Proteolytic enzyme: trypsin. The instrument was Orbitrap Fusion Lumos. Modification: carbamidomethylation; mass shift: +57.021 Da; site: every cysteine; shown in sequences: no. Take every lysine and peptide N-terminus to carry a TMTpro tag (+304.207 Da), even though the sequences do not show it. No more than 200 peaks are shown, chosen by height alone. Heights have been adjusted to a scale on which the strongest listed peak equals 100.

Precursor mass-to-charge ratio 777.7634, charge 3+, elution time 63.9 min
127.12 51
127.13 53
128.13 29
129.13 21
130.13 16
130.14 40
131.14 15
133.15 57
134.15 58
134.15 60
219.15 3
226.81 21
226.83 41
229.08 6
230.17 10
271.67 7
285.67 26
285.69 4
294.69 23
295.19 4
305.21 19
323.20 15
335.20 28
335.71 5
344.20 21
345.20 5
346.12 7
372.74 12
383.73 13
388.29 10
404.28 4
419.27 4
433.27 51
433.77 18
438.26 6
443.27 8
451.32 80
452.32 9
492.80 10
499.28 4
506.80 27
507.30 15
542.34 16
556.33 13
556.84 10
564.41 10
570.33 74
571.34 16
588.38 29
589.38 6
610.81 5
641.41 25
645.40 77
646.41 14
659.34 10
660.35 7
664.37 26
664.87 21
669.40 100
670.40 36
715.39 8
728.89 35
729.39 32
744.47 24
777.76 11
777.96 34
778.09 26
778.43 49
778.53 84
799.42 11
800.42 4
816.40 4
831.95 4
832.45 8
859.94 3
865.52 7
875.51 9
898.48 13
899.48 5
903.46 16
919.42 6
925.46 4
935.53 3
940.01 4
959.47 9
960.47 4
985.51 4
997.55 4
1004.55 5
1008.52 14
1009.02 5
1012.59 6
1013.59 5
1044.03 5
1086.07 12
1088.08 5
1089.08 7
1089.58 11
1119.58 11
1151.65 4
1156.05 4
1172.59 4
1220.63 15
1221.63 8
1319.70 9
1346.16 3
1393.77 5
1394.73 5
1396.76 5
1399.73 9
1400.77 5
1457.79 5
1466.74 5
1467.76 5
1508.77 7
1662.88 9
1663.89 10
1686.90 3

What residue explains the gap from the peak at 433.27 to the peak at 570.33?
The gap amounts to 137.06; the matching residue is histidine (H) at residue mass 137.06.

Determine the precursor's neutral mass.
Evaluating 3 × (m/z − 1.00728) gives 2330.268 Da.

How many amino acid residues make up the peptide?
15 residues.

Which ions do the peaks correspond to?
451.32 y1 | 588.38 y2 | 294.69 y2^2 | 645.40 y3 | 323.20 y3^2 | 744.47 y4 | 372.74 y4^2 | 875.51 y5 | 438.26 y5^2 | 1004.55 y6 | 1119.58 y7 | 1220.63 y8 | 610.81 y8^2 | 1319.70 y9 | 1662.88 y12 | 831.95 y12^2 | 433.27 b1 | 570.33 b2 | 285.67 b2^2 | 669.40 b3 | 335.20 b3^2 | 383.73 b4^2 | 865.52 b5 | 1012.59 b6 | 506.80 b6^2 | 556.33 b7^2 | 664.37 b9^2 | 728.89 b10^2 | 542.34 a2 | 641.41 a3 | 777.76 precursor^3 | 344.20 PVF internal | 346.12 TDE internal | 443.27 VPVF internal | 659.34 PVFVTD internal | 305.21 tag ion | 127.12 reporter | 127.13 reporter | 128.13 reporter | 129.13 reporter | 130.13 reporter | 130.14 reporter | 131.14 reporter | 133.15 reporter | 134.15 reporter | 134.15 reporter | 295.19 y2^2 13C | 335.71 b3^2 13C | 345.20 PVF internal 13C | 452.32 y1 13C | 507.30 b6^2 13C | 556.84 b7^2 13C | 571.34 b2 13C | 589.38 y2 13C | 646.41 y3 13C | 660.35 PVFVTD internal 13C | 664.87 b9^2 13C | 670.40 b3 13C | 729.39 b10^2 13C | 778.09 precursor^3 13C | 778.43 precursor^3 13C2 | 832.45 y12^2 13C | 1013.59 b6 13C | 1221.63 y8 13C | 1663.89 y12 13C

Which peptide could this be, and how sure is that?
QHVPVFVTDEMVGHK
How sure: confident, 99%
Lower-ranked matches: none

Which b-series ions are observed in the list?
b1, b2, b3, b4, b5, b6, b7, b9 and b10.

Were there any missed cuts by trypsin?
No missed cleavages.